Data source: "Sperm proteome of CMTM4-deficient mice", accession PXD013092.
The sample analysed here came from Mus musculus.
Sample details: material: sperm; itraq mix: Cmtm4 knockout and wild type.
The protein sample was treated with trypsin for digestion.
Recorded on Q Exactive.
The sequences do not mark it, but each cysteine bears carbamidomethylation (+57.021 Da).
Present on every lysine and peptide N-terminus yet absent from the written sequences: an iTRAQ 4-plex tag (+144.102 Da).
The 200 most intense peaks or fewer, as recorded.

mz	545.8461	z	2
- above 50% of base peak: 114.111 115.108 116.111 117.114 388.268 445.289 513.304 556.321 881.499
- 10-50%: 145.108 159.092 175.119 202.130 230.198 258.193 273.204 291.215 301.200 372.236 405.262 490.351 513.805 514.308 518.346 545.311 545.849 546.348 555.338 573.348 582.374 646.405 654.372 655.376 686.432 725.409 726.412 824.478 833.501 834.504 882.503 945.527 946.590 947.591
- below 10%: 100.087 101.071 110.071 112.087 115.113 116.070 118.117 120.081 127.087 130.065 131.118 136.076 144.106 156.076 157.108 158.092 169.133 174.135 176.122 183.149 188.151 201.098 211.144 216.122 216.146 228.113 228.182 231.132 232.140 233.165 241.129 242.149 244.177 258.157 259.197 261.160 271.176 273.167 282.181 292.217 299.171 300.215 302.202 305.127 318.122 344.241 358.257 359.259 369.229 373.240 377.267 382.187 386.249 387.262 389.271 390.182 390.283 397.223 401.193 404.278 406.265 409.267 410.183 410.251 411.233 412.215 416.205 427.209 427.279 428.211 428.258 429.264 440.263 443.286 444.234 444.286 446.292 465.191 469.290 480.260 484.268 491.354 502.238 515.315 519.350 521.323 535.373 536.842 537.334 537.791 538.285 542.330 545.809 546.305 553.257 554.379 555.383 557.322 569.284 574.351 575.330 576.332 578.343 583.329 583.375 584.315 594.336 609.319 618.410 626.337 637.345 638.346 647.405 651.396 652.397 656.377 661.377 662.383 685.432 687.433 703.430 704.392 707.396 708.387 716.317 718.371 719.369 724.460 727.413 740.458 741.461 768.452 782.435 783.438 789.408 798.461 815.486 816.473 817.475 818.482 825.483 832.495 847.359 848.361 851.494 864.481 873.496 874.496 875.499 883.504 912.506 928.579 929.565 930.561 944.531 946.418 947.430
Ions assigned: 291.215 y_1, 388.268 y_2, 445.289 y_3, 573.348 y_4, 686.432 y_5, 833.501 y_6, 258.193 b_1, 405.262 b_2, 518.346 b_3, 646.405 b_4, 703.430 b_5, 273.204 y_1-H2O, 427.279 y_3-H2O, 428.258 y_3-NH3, 555.338 y_4-H2O, 556.321 y_4-NH3, 816.473 y_6-NH3, 230.198 a_1, 377.267 a_2, 490.351 a_3, 618.410 a_4, 536.842 prec-H2O++, 537.334 prec-NH3++, 545.849 prec++, 299.171 int LQG, 101.071 Imm-Q, 120.081 Imm-F, 145.108 tag ion, 114.111 reporter ion, 115.108 reporter ion, 115.113 reporter ion, 116.111 reporter ion, 117.114 reporter ion, 118.117 reporter ion isotope, 259.197 b_1 isotope, 292.217 y_1 isotope, 389.271 y_2 isotope, 406.265 b_2 isotope, 446.292 y_3 isotope, 491.354 a_3 isotope, 519.350 b_3 isotope, 546.348 prec++ isotope, 557.322 y_4-NH3 isotope, 574.351 y_4 isotope, 647.405 b_4 isotope, 687.433 y_5 isotope, 817.475 y_6-NH3 isotope, 818.482 y_6-NH3 2nd isotope, 834.504 y_6 isotope
Proposed sequence: LFLQGPK (prob. 99%)
Precursor mass error: -1.2 ppm | Bond coverage: 6 of 6 | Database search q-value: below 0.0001